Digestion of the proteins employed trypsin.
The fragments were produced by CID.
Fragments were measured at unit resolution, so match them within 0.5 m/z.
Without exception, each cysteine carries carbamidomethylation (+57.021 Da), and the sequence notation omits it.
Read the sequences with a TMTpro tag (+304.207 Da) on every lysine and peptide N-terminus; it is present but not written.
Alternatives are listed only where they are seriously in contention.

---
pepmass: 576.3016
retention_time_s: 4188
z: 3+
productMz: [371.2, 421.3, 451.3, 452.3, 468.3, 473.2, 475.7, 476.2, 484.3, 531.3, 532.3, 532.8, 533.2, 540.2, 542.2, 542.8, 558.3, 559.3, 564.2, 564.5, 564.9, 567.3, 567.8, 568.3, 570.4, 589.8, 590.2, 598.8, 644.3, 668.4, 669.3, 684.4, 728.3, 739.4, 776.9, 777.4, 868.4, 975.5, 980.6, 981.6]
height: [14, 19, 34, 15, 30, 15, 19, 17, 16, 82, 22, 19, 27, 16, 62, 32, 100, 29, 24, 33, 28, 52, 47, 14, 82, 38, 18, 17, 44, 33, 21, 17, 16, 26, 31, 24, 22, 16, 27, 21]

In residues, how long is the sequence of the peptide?
12 residues long.

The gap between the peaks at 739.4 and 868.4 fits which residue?
The distance between the peaks is 129.0, which fits the residue mass of glutamate (E), 129.0.

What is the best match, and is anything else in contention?
YAEAENTIDQLR - 99%

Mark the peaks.
531.3,y4
570.4,p-H2O+++
542.2,b7++
644.3,y5
589.8,b8-H2O++
668.4,b3
776.9,b11++
468.3,b1
533.2,b7-H2O++
739.4,b4
532.3,y4 13C
868.4,b5
421.3,y7-H2O++
598.8,b8++

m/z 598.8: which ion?
The ion at m/z 598.8 is b8++, corresponding to the first 8 residues (YAEAENTI), charge 2+.

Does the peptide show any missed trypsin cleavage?
The peptide contains none.